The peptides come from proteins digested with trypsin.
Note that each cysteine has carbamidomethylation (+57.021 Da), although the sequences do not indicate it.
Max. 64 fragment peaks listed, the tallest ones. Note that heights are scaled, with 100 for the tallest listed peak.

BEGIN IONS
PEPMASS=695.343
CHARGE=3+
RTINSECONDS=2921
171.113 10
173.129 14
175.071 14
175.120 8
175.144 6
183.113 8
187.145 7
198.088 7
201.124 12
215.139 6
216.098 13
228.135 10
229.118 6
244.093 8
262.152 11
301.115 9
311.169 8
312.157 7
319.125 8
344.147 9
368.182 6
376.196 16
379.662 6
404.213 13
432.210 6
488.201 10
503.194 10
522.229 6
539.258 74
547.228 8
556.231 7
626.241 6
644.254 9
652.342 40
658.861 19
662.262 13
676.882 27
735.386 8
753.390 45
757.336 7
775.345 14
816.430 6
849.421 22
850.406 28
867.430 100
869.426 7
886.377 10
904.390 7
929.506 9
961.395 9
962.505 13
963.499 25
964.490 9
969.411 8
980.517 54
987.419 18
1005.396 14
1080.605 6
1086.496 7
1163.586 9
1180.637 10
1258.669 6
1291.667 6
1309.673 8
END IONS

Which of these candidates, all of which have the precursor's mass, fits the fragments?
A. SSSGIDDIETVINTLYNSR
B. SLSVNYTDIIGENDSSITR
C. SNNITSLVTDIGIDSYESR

Which one? A, SSSGIDDIETVINTLYNSR. Counting the matched b and y ions gives 17 for A, 3 for B and 2 for C.

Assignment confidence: firm, 99%
Peak labels:
175.12  y1
262.15  y2
376.20  y3
539.26  y4
652.34  y5
753.39  y6
867.43  y7
980.52  y8
1180.64  y10
1309.67  y11
175.07  b2
319.13  b4
432.21  b5
547.23  b6
662.26  b7
775.35  b8
904.39  b9
522.23  y4-17
735.39  y6-18
849.42  y7-18
850.41  y7-17
962.51  y8-18
963.50  y8-17
1291.67  y11-18
244.09  b3-18
301.12  b4-18
644.25  b7-18
757.34  b8-18
886.38  b9-18
987.42  b10-18
1086.50  b11-18
404.21  a5
171.11  internal-GI
173.13  internal-TV-28
183.11  internal-TV-18
187.15  internal-TL-28
198.09  internal-NT-18
201.12  internal-TV
215.14  internal-TL
216.10  internal-NT
228.14  internal-IN
229.12  internal-ID
344.15  internal-IDD